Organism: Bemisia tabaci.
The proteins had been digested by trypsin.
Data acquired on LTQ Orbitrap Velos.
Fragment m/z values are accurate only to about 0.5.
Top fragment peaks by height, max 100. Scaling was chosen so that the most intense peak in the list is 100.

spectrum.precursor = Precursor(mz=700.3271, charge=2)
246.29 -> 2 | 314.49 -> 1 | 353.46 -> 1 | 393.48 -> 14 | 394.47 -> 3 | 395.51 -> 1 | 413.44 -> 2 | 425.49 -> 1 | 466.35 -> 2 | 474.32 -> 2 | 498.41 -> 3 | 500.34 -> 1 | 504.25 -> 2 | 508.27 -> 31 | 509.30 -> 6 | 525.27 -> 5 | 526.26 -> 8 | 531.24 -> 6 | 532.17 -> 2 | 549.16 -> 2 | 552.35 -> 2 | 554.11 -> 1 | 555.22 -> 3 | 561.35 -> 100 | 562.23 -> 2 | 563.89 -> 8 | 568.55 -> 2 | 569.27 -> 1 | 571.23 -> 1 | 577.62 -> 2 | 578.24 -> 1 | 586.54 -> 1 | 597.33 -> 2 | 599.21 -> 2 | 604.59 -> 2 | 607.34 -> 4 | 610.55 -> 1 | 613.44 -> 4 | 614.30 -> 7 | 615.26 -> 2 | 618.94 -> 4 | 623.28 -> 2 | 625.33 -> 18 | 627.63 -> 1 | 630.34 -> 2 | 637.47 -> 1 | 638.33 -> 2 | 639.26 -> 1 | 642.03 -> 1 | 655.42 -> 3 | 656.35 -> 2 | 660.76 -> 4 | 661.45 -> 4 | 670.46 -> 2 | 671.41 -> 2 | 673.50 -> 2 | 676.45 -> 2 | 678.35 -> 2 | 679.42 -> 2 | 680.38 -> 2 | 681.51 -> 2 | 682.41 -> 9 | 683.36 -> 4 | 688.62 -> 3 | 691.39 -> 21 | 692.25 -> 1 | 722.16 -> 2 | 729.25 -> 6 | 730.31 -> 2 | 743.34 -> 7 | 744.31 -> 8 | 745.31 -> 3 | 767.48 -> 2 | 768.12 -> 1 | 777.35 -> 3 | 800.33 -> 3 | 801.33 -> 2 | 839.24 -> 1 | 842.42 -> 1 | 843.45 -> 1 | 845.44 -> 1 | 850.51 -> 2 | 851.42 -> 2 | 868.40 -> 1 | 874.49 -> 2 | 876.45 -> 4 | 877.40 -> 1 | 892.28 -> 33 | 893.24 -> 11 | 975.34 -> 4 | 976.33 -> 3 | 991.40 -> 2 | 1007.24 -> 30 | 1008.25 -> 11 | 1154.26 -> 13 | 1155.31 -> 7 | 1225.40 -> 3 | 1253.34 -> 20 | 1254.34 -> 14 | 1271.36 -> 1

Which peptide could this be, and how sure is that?
* YDGGREVDDFVK	near certain

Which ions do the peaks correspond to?
508.27 → y4
509.30 → y4 iso1
531.24 → b5-H2O
549.16 → b5
561.35 → y10 2+
623.28 → y5
691.39 → precursor-H2O 2+
777.35 → b7
851.42 → y7
892.28 → b8
893.24 → b8 iso1
1007.24 → b9
1008.25 → b9 iso1
1154.26 → b10
1155.31 → b10 iso1
1225.40 → a11
1253.34 → b11
1254.34 → b11 iso1

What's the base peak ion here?
mz=561.35; ion=y10 2+; description=the last 10 residues (GGREVDDFVK), charge 2+